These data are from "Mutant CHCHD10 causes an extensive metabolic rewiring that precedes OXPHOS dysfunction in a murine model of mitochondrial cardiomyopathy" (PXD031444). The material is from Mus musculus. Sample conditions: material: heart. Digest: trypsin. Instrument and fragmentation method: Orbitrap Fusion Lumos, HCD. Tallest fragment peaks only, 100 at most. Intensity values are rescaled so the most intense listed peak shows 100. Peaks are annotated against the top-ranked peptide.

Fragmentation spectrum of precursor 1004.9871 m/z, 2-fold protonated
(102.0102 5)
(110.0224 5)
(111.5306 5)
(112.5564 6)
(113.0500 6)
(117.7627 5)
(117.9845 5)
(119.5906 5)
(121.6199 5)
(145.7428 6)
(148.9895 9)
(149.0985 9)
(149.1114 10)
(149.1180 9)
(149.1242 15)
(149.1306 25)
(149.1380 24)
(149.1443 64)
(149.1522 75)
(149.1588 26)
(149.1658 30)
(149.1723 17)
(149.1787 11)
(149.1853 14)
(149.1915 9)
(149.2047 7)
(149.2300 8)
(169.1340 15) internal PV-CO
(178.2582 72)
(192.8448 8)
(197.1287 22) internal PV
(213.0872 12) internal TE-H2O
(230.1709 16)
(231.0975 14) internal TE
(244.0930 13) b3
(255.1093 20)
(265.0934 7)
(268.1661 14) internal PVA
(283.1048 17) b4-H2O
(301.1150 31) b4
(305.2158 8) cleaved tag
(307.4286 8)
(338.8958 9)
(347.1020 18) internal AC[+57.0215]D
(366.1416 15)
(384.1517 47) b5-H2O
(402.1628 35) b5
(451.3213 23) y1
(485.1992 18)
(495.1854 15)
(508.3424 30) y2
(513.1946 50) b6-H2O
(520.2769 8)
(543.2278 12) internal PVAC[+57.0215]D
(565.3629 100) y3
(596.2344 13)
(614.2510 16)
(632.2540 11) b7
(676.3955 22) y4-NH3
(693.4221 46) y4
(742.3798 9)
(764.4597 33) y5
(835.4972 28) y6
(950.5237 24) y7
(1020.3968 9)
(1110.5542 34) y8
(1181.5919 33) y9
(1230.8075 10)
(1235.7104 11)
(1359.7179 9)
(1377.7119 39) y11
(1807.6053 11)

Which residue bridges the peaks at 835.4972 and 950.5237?
The observed gap, 115.0265, agrees with the residue mass of aspartate (D), 115.0269.

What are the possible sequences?
1. [+42.0106]-SGGGTETPVAC[+57.0215]DAAQGGK[+304.2071] - 99%

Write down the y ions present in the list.
y1, y2, y3, y4, y5, y6, y7, y8, y9 and y11.

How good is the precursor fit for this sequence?
Taking 1004.9819 as the calculated m/z, the error equals +5.2 ppm.

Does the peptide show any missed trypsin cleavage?
The peptide contains none.

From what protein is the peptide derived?
Biogenesis of lysosome-related organelles complex 1 subunit 5 (Bloc1s5, Q8R015), residues 2 to 19.